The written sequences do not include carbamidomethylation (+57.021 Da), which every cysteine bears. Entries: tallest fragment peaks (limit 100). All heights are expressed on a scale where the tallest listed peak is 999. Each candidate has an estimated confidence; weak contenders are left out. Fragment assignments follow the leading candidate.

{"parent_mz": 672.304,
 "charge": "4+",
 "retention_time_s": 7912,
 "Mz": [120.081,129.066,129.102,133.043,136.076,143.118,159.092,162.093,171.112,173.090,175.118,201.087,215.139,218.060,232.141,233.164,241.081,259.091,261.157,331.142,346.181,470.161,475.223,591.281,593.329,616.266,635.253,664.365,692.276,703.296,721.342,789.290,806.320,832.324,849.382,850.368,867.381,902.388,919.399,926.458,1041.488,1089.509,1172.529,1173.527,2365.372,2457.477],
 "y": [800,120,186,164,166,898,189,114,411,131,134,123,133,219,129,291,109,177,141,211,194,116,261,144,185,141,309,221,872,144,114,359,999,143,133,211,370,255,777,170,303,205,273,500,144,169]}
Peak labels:
Imm-F: 120.081
Imm-C(cam): 133.043
int. GI-CO: 143.118
int. GI: 171.112
int. AE-CO: 173.090
y1: 175.118
int. AE: 201.087
int. CG: 218.060
y2: 232.141
a2: 233.164
int. EE-H2O: 241.081
int. EE: 259.091
b2: 261.157
int. CGI: 331.142
y3: 346.181
y4: 475.223
b5-H2O: 591.281
y11-H2O(2+): 616.266
y5: 635.253
y6: 692.276
y7-NH3: 789.290
y7: 806.320
b7-H2O: 849.382
b7-NH3: 850.368
b7: 867.381
y8: 919.399
y10: 1089.509
Putative peptide: FLNSFEELQAEECGILNGCENGR
ID confidence: 0.99
Alternative assignments: none
Modified residues: only the fixed ones
Formula: C112H172N32O41S2
Calculated monoisotopic mass: 2685.1799 Da
Intensity explained: 71%
Bond coverage: 11 of 22
Protein: Latent-transforming growth factor beta-binding protein 1 (LTBP1, Q14766)
Residues: 1613-1635
Organism: Homo sapiens
Neutral mass: 2685.187 Da
Stretches of unproven order: F1-L2, N3-E7, L8-C13, G14-I15

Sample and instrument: Material from Homo sapiens was analysed. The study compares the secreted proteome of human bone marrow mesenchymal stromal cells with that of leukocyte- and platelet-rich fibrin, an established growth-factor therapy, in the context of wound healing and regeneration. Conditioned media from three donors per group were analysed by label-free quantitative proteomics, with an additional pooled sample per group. Conditions of this sample: material: L-PRF conditioned medium; extract: conditioned medium, 3 kDa ultrafiltration. The digesting enzyme was trypsin. For these measurements the instrument was LTQ Orbitrap Elite and fragmentation was done by HCD.